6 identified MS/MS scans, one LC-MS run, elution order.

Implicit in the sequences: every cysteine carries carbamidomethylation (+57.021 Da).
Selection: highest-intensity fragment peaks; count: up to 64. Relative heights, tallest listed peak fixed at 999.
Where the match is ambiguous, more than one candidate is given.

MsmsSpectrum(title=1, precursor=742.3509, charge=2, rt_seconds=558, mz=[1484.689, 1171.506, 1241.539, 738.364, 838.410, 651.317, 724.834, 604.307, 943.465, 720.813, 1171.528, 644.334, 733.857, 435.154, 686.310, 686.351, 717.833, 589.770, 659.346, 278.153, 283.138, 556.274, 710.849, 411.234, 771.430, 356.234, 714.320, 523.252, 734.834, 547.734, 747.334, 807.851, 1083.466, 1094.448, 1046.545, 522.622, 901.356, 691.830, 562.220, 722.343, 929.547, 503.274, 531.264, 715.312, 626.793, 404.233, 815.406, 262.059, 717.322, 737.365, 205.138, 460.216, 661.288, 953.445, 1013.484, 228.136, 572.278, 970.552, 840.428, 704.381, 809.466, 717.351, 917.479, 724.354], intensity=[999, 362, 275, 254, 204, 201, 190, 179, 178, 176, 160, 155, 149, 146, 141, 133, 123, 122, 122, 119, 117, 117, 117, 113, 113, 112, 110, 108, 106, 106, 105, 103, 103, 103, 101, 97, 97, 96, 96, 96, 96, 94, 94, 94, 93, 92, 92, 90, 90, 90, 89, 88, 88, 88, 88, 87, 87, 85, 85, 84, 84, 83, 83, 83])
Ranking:
#1 LQAAM[Oxidation]DTSFQMPK (90%)
Identified fragments: 503.274 y4, 737.365 y6, 838.410 y7, 953.445 y8, 1171.506 y10, 531.264 b5, 747.334 b7, 1083.466 y9-NH3

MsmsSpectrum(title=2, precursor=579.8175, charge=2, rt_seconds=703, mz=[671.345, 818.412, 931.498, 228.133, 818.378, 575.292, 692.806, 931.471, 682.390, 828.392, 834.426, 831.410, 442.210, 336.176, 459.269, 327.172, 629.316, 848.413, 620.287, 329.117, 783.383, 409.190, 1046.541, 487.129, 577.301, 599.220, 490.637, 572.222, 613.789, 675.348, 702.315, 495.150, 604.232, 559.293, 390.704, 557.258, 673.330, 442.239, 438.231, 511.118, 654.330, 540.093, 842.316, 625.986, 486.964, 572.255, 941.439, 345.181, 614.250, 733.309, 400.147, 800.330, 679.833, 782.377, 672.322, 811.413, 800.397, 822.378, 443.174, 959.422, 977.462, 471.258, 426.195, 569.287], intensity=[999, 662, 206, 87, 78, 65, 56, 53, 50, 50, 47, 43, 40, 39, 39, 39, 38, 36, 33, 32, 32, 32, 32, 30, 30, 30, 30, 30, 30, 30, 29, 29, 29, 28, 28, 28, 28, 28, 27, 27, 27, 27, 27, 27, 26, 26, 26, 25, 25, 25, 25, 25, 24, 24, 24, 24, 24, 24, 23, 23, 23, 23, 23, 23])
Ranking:
#1 LNIFPDGGVAR (90%)
Identified fragments: 459.269 y5, 671.345 y7, 336.176 y7²⁺, 818.412 y8, 931.498 y9, 228.133 b2, 442.239 y5-NH3, 327.172 y7-H2O²⁺, 800.397 y8-H2O, 471.258 b4-NH3, 426.195 int PDGGV

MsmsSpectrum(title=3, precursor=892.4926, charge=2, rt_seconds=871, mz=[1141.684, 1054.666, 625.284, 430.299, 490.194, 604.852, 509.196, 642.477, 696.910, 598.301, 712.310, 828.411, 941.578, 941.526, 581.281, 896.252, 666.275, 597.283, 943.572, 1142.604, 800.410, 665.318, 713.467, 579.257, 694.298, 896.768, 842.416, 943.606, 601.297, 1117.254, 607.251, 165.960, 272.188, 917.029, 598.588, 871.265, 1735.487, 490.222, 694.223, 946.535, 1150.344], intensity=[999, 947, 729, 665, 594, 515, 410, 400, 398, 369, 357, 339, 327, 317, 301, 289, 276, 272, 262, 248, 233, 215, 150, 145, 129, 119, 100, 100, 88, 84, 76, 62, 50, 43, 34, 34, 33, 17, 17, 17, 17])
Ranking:
#1 EPETSVSLNNAVIVLAK (90%)
Identified fragments: 430.299 y4, 941.578 y9, 1054.666 y10, 1141.684 y11, 625.284 b6-H2O, 712.310 b7-H2O

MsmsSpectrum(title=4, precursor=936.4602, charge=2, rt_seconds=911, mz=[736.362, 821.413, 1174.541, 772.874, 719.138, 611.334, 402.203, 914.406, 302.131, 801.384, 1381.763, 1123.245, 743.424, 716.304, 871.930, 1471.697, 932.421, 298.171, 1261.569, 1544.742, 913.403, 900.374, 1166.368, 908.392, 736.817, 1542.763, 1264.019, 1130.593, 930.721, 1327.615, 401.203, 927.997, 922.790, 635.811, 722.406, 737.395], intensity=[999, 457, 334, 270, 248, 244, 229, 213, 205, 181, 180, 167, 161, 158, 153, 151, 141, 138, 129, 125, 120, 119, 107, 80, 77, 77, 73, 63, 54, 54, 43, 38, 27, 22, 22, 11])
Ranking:
#1 TEVAPISIEMESFYQK (90%)
Identified fragments: 801.384 y6, 932.421 y7, 1174.541 y9, 1261.569 y10, 1471.697 y12, 736.362 y12²⁺, 1542.763 y13, 821.413 y14²⁺, 401.203 b4, 611.334 b6, 914.406 y7-H2O

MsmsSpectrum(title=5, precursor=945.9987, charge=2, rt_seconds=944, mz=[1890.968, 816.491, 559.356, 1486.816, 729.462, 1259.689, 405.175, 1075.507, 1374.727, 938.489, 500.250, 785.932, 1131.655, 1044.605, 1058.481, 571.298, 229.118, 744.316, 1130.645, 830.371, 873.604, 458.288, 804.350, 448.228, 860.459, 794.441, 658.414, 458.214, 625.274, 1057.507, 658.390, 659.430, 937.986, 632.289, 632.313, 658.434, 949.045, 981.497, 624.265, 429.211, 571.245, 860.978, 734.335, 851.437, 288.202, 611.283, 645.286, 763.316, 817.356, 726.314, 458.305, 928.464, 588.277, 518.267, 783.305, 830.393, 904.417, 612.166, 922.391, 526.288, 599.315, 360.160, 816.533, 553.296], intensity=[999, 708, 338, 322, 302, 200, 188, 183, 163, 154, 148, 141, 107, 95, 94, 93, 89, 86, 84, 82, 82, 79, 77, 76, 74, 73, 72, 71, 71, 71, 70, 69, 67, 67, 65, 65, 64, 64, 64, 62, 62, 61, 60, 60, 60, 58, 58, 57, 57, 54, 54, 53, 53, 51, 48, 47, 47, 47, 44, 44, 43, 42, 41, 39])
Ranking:
#1 TAMTLNESNISAVTGLIR (99%)
Identified fragments: 288.202 y2, 458.305 y4, 559.356 y5, 658.434 y6, 729.462 y7, 816.491 y8, 1130.645 y11, 1259.689 y12, 1486.816 y14, 794.441 y15²⁺, 405.175 b4, 518.267 b5, 632.313 b6, 1075.507 b10, 785.932 y15-NH3²⁺, 851.437 y16-NH3²⁺, 500.250 b5-H2O, 744.316 b7-NH3, 830.371 b8-H2O, 1057.507 b10-H2O, 1058.481 b10-NH3, 1131.655 y11 isotope

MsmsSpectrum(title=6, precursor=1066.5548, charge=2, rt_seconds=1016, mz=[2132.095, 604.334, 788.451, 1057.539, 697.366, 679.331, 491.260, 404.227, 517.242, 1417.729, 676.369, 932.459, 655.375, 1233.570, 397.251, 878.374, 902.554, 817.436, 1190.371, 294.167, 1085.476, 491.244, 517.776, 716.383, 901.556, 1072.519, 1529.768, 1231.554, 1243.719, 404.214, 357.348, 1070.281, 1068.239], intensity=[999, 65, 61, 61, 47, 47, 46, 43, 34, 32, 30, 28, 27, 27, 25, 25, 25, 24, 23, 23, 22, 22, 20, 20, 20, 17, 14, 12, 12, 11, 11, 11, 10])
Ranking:
#1 GLGTLSWTDDGQLLALSTQR (90%)
Identified fragments: 404.227 y3, 491.260 y4, 604.334 y5, 788.451 y7, 901.556 y8, 1417.729 y13, 1231.554 b12, 697.366 b7-H2O, 1085.476 b11-H2O, 1057.539 precursor-H2O²⁺, 2132.095 precursor

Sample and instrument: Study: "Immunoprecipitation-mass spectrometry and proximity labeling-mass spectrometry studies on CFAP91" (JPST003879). The sample analysed here came from Mus musculus. The study asks which proteins interact with or lie close to the radial spoke 3 protein CFAP91 in mouse testis and sperm. Testis lysates from wild-type mice and from Cfap91 knockout mice rescued with a CFAP91-BioID2-3xFLAG transgene were immunoprecipitated with anti-FLAG. Sperm from the same genotypes were biotin-labelled and streptavidin pull-downs were analysed by LC-MS/MS. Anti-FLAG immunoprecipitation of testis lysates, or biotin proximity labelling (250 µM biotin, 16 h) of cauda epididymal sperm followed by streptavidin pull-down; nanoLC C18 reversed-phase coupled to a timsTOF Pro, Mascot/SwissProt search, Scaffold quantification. Conditions of this sample: method: nanoLC-MS/MS, timsTOF Pro. Digestion of the proteins employed trypsin.